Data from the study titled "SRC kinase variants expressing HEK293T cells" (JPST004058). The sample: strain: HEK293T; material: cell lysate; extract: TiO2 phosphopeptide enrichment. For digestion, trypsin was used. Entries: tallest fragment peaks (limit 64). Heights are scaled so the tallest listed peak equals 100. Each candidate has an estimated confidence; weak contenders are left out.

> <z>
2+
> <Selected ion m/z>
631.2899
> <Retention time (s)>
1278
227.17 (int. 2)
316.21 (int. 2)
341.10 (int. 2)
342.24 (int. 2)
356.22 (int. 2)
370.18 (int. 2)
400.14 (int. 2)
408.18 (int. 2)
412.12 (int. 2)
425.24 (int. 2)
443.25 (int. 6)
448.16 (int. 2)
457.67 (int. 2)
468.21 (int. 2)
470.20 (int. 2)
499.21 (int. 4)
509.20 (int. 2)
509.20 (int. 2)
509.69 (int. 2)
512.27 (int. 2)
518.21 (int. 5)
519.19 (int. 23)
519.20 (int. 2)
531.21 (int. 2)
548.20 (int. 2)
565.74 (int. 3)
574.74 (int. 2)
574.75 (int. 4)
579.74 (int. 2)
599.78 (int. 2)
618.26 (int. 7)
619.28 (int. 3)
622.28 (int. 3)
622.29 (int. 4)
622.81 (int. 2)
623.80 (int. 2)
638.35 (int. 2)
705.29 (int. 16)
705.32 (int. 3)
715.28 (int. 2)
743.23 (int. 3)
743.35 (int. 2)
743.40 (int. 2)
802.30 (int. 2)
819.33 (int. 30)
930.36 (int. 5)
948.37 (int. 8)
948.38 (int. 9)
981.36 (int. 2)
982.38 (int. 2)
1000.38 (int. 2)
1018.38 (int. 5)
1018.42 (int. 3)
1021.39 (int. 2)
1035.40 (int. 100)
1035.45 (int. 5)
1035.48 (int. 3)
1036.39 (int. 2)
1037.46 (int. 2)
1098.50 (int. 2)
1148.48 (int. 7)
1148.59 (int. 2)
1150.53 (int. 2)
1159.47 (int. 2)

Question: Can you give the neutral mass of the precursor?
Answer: 1260.565 Da, i.e. (m/z − 1.00728) × 2.

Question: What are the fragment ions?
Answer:
* 519.19 = y3
* 618.26 = y4
* 705.29 = y5
* 819.33 = y6
* 948.37 = y7
* 1035.40 = y8
* 518.21 = y8^2+
* 1148.48 = y9
* 574.75 = y9^2+
* 227.17 = b2
* 443.25 = b4
* 743.40 = b7
* 802.30 = y6-17
* 930.36 = y7-18
* 1018.38 = y8-17
* 509.20 = y8-18^2+
* 509.69 = y8-17^2+
* 565.74 = y9-18^2+
* 425.24 = b4-18
* 622.28 = prec-18^2+

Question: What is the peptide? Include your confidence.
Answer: LISENSVY[Phospho]EK
Reliability: 99%

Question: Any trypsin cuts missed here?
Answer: None were missed.